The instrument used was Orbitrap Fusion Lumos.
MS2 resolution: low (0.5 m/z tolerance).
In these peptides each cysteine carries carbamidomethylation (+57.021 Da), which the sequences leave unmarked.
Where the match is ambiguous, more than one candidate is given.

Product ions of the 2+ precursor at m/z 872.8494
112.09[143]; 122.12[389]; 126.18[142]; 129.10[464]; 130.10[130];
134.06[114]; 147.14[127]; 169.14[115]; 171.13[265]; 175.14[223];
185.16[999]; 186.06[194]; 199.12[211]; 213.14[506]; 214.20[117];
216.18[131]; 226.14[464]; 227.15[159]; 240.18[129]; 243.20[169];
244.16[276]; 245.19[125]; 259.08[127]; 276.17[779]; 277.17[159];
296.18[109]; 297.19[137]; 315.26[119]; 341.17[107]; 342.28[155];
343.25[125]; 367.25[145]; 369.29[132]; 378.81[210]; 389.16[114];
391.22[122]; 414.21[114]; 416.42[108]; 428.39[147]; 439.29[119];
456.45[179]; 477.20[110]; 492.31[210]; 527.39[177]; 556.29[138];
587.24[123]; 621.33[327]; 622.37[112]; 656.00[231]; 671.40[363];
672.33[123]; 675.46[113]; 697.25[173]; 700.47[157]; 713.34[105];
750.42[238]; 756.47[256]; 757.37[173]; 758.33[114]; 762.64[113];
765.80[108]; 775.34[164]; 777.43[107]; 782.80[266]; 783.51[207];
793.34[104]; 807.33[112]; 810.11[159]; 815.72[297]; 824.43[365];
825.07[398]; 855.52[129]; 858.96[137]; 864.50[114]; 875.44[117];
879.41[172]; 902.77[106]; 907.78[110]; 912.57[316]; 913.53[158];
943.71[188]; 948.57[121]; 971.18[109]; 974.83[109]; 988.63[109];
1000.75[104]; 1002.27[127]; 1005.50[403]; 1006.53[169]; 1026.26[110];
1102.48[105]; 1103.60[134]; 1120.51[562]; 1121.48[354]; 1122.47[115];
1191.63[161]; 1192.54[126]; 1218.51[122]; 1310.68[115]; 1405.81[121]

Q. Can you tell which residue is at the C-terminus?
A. Arginine (R).

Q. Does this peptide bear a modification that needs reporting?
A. Yes - phosphorylation on S8.

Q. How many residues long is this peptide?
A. 15 residues long.

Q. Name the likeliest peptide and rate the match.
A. VIENADGS[+79.9663]EEETDTR, probability 0.99

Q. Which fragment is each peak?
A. 175.14 y1; 185.16 a2; 213.14 b2; 276.17 y2; 342.28 b3; 391.22 y3; 439.29 b4-NH3; 492.31 y4; 527.39 b5; 621.33 y5; 622.37 y5 M+1; 750.42 y6; 879.41 y7; 1005.50 y9-H3PO4; 1006.53 y9-H3PO4 M+1; 1120.51 y10-H3PO4; 1121.48 y10-H3PO4 M+1; 1218.51 y10

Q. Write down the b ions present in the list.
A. b2, b3 and b5.

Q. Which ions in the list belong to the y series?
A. y1, y2, y3, y4, y5, y6, y7 and y10.

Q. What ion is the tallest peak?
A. The ion observed at m/z 185.16 is a2. It represents the first 2 residues (VI), charge 1+, minus CO.

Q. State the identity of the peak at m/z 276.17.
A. m/z 276.17: y2, the last 2 residues (TR), charge 1+.